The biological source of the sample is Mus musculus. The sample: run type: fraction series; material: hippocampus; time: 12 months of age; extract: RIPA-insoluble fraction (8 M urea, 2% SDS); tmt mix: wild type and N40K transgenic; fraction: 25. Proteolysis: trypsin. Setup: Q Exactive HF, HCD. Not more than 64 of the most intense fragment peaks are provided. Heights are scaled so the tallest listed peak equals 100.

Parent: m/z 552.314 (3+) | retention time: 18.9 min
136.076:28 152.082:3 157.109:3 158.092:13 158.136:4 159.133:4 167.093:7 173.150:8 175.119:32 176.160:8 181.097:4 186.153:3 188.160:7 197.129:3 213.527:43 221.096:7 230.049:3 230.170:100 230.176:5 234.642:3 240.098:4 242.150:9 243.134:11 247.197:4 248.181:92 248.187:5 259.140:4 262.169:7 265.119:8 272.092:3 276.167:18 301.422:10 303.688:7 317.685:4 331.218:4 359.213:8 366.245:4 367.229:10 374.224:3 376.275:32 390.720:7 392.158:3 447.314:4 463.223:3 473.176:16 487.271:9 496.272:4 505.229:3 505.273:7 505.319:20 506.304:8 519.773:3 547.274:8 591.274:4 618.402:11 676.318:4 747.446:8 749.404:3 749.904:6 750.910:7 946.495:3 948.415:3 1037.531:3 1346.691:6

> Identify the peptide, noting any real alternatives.
[+229.1629]-HRQEQELEK[+229.1629]
Match confidence: secure, 99%
Close rivals: none in contention

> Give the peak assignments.
* 376.275 = y1
* 505.319 = y2
* 618.402 = y3
* 747.446 = y4
* 374.224 = y4++
* 367.229 = b1
* 262.169 = b2++
* 390.720 = b4++
* 1037.531 = b6
* 506.304 = b2-NH3
* 317.685 = b3-NH3++
* 230.170 = cleaved tag